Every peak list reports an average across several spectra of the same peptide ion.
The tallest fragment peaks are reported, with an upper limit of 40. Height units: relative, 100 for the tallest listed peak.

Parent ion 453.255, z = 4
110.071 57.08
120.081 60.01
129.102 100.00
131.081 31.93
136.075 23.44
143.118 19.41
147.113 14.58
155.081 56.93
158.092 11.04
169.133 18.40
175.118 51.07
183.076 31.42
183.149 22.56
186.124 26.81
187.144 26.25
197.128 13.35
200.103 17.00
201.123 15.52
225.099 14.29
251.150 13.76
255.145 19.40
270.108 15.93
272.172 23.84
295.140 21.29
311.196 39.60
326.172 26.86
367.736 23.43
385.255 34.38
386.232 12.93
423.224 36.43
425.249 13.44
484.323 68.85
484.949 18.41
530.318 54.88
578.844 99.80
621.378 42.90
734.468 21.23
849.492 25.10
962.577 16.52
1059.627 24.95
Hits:
- E[Glu->pyro-Glu]ASAQGKPPLDIHVLPR (prob. 0.99)
PTMs: cyclisation to pyroglutamate on E1
Calculated mass: 1808.9897 Da
Intensity explained: 68%
Cleavages seen: 12 of 16
Source protein: Protein FdhE (fdhE, P13024)
Taxon: Escherichia coli
Stretches of unproven order: E1-A2, A4-K7
Peak annotations: y10^2+ at 578.844 | y4 at 484.323 | immonium H at 110.071 | a2 at 155.081 | y9^2+ at 530.318 | y1 at 175.118 | y5 at 621.378 | y5^2+ at 311.196 | PPLD internal at 423.224 | y3 at 385.255 | b2 at 183.076 | PLD internal at 326.172 | GK internal at 186.124 | y7 at 849.492 | y9 at 1059.627 | y2 at 272.172 | y6^2+ at 367.736 | y6 at 734.468 | y2-17 at 255.145 | AQ internal at 200.103 | y8 at 962.577 | b3 at 270.108 | IH internal at 251.150 | y7^2+ at 425.249 | y10^3+ at 386.232 | y1-17 at 158.092

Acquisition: Sample origin: Escherichia coli. Tandem mass spectra were obtained by HCD.